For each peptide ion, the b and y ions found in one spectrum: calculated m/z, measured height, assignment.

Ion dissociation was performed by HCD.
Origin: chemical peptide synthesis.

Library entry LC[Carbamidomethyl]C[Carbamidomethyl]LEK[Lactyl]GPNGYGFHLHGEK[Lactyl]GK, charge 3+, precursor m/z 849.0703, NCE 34
147.113 446 y1
204.134 425 y2
404.250 578 y3
590.314 830 y5
727.373 615 y6
806.897 335 y14(2+)
835.408 999 y15(2+)
840.457 424 y7
935.466 646 y16(2+)
977.516 364 y8
999.987 331 y17(2+)
1181.606 618 y10
1401.691 377 y12

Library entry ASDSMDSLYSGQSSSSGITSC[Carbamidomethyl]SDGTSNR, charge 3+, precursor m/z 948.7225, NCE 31
159.076 69 b2
175.119 452 y1
289.162 50 y2
325.149 31 y6(2+)
361.135 120 b4
376.194 212 y3
448.680 87 y8(2+)
477.242 112 y4
492.176 125 b5
534.263 418 y5
542.720 10 y10(2+)
607.203 120 b6
627.773 17 y12(2+)
649.290 154 y6
671.289 5 y13(2+)
694.235 67 b7
736.322 453 y7
758.321 11 y15(2+)
801.837 83 y16(2+)
807.319 121 b8
896.353 315 y8
937.893 10 y19(2+)
970.382 75 b9
983.385 593 y9
1057.414 24 b10
1075.966 14 y21(2+)
1084.432 999 y10
1114.436 9 b11
1197.516 119 y11
1242.494 42 b12
1242.516 42 y24(2+)
1254.538 132 y12
1329.526 18 b13
1341.570 119 y13
1428.602 37 y14
1515.634 29 y15
1602.666 41 y16
1874.778 8 y19

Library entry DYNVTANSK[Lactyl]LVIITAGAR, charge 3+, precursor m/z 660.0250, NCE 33
175.119 223 y1
246.156 27 y2
279.098 239 b2
303.178 160 y3
374.215 251 y4
393.140 432 b3
475.262 644 y5
492.209 154 b4
533.246 18 b9(2+)
588.346 883 y6
593.257 92 b5
639.322 19 b11(2+)
664.294 41 b6
701.430 999 y7
800.499 740 y8
865.369 63 b8
913.583 432 y9
1065.485 59 b9
1113.699 80 y10
1178.569 48 b10
1200.731 62 y11
1277.637 30 b11
1314.774 37 y12